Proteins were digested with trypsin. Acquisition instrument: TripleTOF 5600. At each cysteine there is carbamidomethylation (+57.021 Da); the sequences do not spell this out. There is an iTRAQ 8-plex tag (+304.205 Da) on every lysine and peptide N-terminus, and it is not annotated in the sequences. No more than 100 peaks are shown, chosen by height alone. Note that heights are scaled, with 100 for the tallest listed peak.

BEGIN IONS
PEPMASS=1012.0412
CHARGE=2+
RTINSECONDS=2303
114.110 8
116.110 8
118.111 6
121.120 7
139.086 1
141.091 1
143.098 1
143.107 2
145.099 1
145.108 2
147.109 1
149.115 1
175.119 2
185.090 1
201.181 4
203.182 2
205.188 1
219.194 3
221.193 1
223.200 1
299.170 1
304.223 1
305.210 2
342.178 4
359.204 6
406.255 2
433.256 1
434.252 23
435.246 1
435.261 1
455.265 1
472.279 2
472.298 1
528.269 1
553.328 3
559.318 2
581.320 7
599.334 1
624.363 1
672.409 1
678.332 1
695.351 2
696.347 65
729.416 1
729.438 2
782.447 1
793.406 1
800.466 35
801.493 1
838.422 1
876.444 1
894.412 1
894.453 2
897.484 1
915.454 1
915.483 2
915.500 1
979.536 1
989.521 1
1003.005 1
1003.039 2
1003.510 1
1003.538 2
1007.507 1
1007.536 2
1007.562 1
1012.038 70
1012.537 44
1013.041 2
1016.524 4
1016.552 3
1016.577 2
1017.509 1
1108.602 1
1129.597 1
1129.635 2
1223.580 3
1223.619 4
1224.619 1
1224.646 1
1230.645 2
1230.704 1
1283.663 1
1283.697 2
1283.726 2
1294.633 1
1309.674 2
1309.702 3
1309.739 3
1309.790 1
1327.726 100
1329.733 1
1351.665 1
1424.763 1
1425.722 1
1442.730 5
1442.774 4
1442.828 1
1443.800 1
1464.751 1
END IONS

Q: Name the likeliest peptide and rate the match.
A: EFDPTITDAGLSLPSR
Posterior probability: 99%

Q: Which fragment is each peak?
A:
175.119	y1
359.204	y3
472.279	y4
559.318	y5
672.409	y6
729.416	y7
800.466	y8
915.483	y9
1016.524	y10
1129.635	y11
1230.645	y12
1327.726	y13
1442.730	y14
434.252	b1
581.320	b2
696.347	b3
793.406	b4
894.453	b5
1007.536	b6
1108.602	b7
1223.619	b8
1294.633	b9
1351.665	b10
1464.751	b11
342.178	y3-NH3
455.265	y4-NH3
782.447	y8-H2O
897.484	y9-H2O
1309.702	y13-H2O
1424.763	y14-H2O
1425.722	y14-NH3
678.332	b3-H2O
876.444	b5-H2O
989.521	b6-H2O
406.255	a1
553.328	a2
979.536	a6
1003.039	parent-H2O²⁺
1012.038	parent²⁺
185.090	PS internal
528.269	PTITD internal
305.210	intact tag
114.110	tag reporter
116.110	tag reporter
118.111	tag reporter
121.120	tag reporter
1003.538	parent-H2O²⁺ M+1
1012.537	parent²⁺ M+1
1013.041	parent²⁺ M+2
1224.619	b8 M+1

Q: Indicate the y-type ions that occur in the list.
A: y1, y3, y4, y5, y6, y7, y8, y9, y10, y11, y12, y13 and y14.

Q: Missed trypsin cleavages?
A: It has none.

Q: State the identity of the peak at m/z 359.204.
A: The identity of the m/z 359.204 peak is y3: the last 3 residues (PSR), charge 1+.

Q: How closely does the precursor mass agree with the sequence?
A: Referenced to the computed m/z of 1012.0361, the error is +5.0 ppm.